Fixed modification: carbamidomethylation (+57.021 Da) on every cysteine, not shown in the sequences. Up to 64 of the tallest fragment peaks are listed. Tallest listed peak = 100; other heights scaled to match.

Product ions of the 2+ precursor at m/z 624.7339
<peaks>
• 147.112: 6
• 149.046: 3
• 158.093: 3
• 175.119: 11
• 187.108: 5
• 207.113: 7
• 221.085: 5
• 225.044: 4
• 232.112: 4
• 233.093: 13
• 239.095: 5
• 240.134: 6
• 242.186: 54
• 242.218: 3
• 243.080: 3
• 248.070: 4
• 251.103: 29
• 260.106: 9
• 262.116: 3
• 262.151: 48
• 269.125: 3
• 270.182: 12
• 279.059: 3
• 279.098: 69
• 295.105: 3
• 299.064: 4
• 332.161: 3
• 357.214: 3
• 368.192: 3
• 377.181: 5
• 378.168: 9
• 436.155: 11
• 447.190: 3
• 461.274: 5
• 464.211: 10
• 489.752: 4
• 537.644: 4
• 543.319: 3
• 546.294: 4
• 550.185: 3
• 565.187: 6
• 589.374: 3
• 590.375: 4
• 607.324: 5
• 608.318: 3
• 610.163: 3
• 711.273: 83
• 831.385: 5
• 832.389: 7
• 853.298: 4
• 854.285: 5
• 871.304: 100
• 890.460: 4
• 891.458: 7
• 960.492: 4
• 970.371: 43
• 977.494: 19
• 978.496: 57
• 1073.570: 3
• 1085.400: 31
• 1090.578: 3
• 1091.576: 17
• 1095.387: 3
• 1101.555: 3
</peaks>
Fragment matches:
- y1+, 175.119
- y2+, 262.151
- y3+, 377.181
- y4+, 464.211
- y6+, 711.273
- y7+, 871.304
- y7++, 436.155
- y8+, 970.371
- y9+, 1085.400
- b2+, 279.098
- b3+, 378.168
- y1-NH3+, 158.093
- y7-H2O+, 853.298
- b7-H2O+, 854.285
- a2+, 251.103
- internal-VC-CO, 232.112
- internal-CS, 248.070
- internal-VC, 260.106
Likeliest peptide: YDVCSCSDSR - high, 99%
Modified residues: only the fixed ones
Chemical formula: C47H73N15O21S2
Matched intensity: 59%
Backbone bonds with an ion: 8 of 9
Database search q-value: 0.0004
Stretches of unproven order: S5-C6

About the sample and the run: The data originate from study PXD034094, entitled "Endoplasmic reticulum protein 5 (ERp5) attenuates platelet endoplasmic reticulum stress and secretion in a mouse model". Origin (species): Mus musculus. Recorded for this sample: genotype: wild type; material: platelet releasate; treatment: thrombin 0.5 U/ml; time: 5 min; sex: male. Enzymatic digestion was performed using trypsin. Instrument used: Q Exactive HF. Fragmentation used: HCD.